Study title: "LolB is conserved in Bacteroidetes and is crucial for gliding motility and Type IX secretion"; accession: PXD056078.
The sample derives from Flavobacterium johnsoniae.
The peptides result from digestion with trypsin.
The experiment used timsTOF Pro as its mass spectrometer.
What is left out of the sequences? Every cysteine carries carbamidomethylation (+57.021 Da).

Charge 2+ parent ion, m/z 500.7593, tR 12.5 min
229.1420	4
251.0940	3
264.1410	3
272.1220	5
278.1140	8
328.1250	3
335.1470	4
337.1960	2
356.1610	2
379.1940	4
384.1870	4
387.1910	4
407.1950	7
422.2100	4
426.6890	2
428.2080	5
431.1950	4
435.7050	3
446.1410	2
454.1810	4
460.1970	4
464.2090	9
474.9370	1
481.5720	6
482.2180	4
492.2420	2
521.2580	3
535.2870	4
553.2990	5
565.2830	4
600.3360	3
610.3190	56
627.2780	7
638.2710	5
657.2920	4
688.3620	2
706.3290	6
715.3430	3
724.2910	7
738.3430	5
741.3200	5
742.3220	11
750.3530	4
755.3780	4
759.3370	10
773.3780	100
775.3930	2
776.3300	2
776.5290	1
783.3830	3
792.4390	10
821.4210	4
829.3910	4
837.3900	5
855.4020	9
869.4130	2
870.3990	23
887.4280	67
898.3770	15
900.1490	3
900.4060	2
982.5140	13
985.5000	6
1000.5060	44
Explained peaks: y4 = 553.2990, y5 = 610.3190, y6 = 773.3780, y6 2+ = 387.1910, y7 = 887.4280, y4-H2O = 535.2870, y6-H2O = 755.3780, y7-H2O = 869.4130, y7-NH3 = 870.3990, y7-NH3 2+ = 435.7050, b4-NH3 = 431.1950, b7-NH3 = 837.3900, p-NH3 2+ = 492.2420, p = 1000.5060, int NY = 278.1140, int YKD = 407.1950
Rank 1: LNYGYKDK (99%)
Mods: none | Formula: C46H69N11O14 | Cleavages seen: 4 of 7 | Source protein: SusC-like TonB-dependent receptor (Fjoh_3127, A5FF77) | Measured neutral mass: 999.504 Da | Residues the ladder does not order: Y5-K8